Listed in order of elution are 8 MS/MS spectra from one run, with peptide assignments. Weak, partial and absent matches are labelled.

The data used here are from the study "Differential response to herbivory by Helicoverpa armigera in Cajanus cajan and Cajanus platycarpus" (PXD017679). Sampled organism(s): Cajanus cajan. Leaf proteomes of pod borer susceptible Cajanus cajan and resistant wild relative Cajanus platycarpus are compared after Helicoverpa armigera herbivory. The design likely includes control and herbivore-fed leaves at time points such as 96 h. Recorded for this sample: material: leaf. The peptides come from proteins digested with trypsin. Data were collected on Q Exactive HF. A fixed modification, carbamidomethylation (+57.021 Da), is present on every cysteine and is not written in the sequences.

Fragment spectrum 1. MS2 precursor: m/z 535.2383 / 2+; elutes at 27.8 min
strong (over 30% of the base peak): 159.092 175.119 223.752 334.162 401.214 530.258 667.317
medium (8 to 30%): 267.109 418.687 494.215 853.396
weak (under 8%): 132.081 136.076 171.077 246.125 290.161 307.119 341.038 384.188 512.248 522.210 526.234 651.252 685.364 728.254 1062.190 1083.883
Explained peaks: 175.12 -> y1+, 401.21 -> y3+, 530.26 -> y4+, 667.32 -> y5+, 334.16 -> y5++, 853.40 -> y6+, 384.19 -> y3-NH3+, 512.25 -> y4-H2O+, 418.69 -> y6-NH3++, 522.21 -> b4-H2O+, 651.25 -> b5-H2O+, 526.23 -> precursor-H2O++, 267.11 -> internal-HE, 159.09 -> Imm-W
What it could be:
* ESWHEPER	very strong, 98%
Formula: C46H64N14O16; Theoretical neutral mass: 1068.4625 Da; Matched intensity: 80%; Order not shown by the fragments: E1-S2, P6-E7

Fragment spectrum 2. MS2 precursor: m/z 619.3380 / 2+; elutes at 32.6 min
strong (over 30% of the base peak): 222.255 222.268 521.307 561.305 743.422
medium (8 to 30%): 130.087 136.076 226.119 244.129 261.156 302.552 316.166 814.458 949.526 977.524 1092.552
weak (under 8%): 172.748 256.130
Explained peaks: 261.16 -> y2+, 743.42 -> b6+, 814.46 -> b7+, 977.52 -> b8+, 130.09 -> y1-NH3+, 244.13 -> y2-NH3+, 1092.55 -> y9-NH3+, 949.53 -> a8+, 136.08 -> Imm-Y
What it could be:
* KRFPVDAYNK	strong, 90%
Formula: C57H88N16O15; Theoretical neutral mass: 1236.6615 Da; Matched intensity: 41%; Order not shown by the fragments: K1-D6, N9-K10

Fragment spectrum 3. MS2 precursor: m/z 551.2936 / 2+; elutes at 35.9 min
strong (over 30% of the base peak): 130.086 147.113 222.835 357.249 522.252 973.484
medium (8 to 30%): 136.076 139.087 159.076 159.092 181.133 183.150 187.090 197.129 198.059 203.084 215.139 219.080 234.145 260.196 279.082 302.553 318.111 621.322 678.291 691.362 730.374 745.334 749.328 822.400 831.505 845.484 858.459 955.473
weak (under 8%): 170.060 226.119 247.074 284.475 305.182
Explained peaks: 147.11 -> y1+, 260.20 -> y2+, 357.25 -> y3+, 858.46 -> y8+, 973.48 -> y9+, 745.33 -> b7+, 955.47 -> b9+, 130.09 -> y1-NH3+, 226.12 -> b2-H2O+
What it could be:
* KDDGSLEPLK	strong, 90%
Formula: C47H80N12O18; Theoretical neutral mass: 1100.5714 Da; Matched intensity: 34%; Order not shown by the fragments: D3-E7

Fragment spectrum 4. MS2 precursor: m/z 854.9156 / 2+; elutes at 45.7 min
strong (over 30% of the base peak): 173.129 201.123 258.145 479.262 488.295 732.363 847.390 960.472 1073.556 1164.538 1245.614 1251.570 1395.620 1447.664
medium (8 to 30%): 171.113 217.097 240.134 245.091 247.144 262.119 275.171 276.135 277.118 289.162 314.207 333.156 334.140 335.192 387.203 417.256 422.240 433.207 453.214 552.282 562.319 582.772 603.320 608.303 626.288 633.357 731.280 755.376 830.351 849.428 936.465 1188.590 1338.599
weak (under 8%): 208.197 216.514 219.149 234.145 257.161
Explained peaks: no assignments
What it could be: not identified

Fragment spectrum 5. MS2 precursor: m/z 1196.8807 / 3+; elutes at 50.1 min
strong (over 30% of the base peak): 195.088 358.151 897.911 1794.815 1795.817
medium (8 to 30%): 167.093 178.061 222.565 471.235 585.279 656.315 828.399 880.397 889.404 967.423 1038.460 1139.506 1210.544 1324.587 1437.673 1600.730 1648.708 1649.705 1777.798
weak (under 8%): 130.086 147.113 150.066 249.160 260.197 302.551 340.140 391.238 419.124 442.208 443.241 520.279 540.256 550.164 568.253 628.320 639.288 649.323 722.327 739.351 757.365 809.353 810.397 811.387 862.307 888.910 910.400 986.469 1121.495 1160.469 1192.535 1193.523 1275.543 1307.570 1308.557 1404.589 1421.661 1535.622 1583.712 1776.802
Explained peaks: no assignments
What it could be: unassigned

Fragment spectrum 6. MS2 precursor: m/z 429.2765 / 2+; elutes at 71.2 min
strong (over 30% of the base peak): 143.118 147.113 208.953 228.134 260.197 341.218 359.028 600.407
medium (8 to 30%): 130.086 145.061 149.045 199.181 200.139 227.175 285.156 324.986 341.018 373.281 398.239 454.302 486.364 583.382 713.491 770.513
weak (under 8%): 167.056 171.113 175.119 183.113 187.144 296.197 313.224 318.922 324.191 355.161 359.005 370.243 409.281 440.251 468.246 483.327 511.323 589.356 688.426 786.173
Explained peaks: 147.11 -> y1+, 260.20 -> y2+, 373.28 -> y3+, 171.11 -> b2+, 228.13 -> b3+, 285.16 -> b4+, 398.24 -> b5+, 130.09 -> y1-NH3+, 143.12 -> a2+, 200.14 -> a3+, 370.24 -> a5+, 341.22 -> internal-LGGI
What it could be:
* GLGGISLLK	moderate, 80%
* LVQGSLLK	very weak, 5%

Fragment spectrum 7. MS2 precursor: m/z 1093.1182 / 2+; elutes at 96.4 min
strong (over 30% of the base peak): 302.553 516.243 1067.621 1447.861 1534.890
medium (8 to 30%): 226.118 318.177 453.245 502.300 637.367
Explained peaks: 318.18 -> y3+, 502.30 -> y5+, 1067.62 -> y10+, 1447.86 -> y14+, 1534.89 -> y15+, 226.12 -> internal-PQ, 453.25 -> internal-PQQV, 637.37 -> internal-PQQVIA
What it could be:
* VSYTTVSPLGLPQQVIAINGK	strong, 90%
Formula: C99H165N25O30; Theoretical neutral mass: 2184.2154 Da; Matched intensity: 73%; Order not shown by the fragments: V1-V6, P8-L11, P12-I16, A17-I18, N19-K21

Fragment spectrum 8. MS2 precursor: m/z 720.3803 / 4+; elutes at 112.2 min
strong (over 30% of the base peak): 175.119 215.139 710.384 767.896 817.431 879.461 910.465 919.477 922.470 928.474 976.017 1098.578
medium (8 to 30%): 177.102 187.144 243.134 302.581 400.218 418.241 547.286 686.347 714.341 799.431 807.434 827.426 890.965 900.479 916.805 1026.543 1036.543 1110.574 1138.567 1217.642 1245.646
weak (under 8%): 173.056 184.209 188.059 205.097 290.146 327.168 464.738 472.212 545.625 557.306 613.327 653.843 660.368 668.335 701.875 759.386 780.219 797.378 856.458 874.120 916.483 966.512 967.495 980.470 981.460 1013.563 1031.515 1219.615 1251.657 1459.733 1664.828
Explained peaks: no assignments
What it could be: unidentified